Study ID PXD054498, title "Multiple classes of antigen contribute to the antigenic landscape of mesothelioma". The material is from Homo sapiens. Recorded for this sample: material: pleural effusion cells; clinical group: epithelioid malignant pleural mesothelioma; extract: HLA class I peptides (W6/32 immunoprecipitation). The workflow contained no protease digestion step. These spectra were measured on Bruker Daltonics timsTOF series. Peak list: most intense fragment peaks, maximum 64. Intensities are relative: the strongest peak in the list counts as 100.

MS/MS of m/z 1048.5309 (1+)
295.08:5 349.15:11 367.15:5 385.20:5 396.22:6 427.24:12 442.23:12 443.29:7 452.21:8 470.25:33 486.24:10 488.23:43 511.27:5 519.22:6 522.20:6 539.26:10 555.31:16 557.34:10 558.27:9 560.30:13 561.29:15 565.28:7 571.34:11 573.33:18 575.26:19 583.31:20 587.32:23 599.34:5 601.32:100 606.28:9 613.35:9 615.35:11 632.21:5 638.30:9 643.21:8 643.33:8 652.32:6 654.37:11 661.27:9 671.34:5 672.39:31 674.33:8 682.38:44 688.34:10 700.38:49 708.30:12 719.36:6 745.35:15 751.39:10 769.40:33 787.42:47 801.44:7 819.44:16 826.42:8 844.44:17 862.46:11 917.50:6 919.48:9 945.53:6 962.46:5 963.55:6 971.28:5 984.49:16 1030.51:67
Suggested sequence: ETKEIVSGW, 99%
PTMs: none | Chemical formula: C47H73N11O16 | Mass error: -0.0 ppm | Species: Homo sapiens | Measured neutral mass: 1047.524 Da
Peak identities:
295.08 5 unassigned
349.15 11 y(3)
367.15 5 unassigned
385.20 5 unassigned
396.22 6 unassigned
427.24 12 unassigned
442.23 12 unassigned
443.29 7 unassigned
452.21 8 unassigned
470.25 33 unassigned
486.24 10 unassigned
488.23 43 b(4)
511.27 5 unassigned
519.22 6 unassigned
522.20 6 unassigned
539.26 10 unassigned
555.31 16 unassigned
557.34 10 unassigned
558.27 9 unassigned
560.30 13 unassigned
561.29 15 y(5)
565.28 7 unassigned
571.34 11 unassigned
573.33 18 unassigned
575.26 19 unassigned
583.31 20 b(5)-H2O
587.32 23 unassigned
599.34 5 unassigned
601.32 100 b(5)
606.28 9 unassigned
613.35 9 unassigned
615.35 11 unassigned
632.21 5 unassigned
638.30 9 unassigned
643.21 8 unassigned
643.33 8 unassigned
652.32 6 unassigned
654.37 11 unassigned
661.27 9 unassigned
671.34 5 unassigned
672.39 31 a(6)
674.33 8 unassigned
682.38 44 b(6)-H2O
688.34 10 unassigned
700.38 49 b(6)
708.30 12 unassigned
719.36 6 unassigned
745.35 15 unassigned
751.39 10 unassigned
769.40 33 b(7)-H2O
787.42 47 b(7)
801.44 7 unassigned
819.44 16 unassigned
826.42 8 b(8)-H2O
844.44 17 b(8)
862.46 11 unassigned
917.50 6 unassigned
919.48 9 y(8)
945.53 6 unassigned
962.46 5 unassigned
963.55 6 unassigned
971.28 5 unassigned
984.49 16 unassigned
1030.51 67 prec-H2O